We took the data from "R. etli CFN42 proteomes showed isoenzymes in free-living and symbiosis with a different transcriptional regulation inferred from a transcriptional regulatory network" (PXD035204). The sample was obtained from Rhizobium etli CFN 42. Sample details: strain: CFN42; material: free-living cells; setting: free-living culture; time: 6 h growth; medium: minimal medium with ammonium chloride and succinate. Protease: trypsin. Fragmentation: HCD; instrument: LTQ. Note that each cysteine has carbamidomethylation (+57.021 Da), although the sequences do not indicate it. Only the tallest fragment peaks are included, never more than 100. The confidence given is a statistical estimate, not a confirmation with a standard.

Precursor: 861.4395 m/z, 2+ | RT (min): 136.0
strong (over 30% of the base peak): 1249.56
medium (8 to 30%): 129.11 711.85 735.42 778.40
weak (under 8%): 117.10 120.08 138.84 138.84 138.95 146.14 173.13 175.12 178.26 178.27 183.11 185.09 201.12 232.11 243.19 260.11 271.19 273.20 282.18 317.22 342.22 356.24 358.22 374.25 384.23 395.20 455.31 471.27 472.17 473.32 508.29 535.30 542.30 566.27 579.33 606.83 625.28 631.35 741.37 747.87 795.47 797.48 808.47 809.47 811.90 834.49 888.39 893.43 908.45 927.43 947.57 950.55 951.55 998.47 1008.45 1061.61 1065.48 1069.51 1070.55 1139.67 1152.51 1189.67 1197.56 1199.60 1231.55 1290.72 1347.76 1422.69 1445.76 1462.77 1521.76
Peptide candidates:
  VCN(deam)GTQNLVGVAIGYR (0.99)
Modifications: deamidation on N3
Molecular formula: C73H120N22O24S
Precursor mass error: +4.5 ppm
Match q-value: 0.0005
Protein match: Hypothetical conserved membrane protein (RHE_CH03543, Q2K4D7)
Location: 45-60
Precursor neutral mass: 1720.864 Da
Residues the ladder does not order: N3-G4, G10-V11, G14-Y15
Assigned peaks: 175.12 = y1 | 232.11 = a2 | 260.11 = b2 | 395.20 = y3 | 508.29 = y4 | 579.33 = y5 | 735.42 = y7 | 811.90 = y15++ | 834.49 = y8 | 888.39 = b8 | 947.57 = y9 | 1061.61 = y10 | 1189.67 = y11 | 1197.56 = b12-NH3 | 1290.72 = y12 | 1462.77 = y14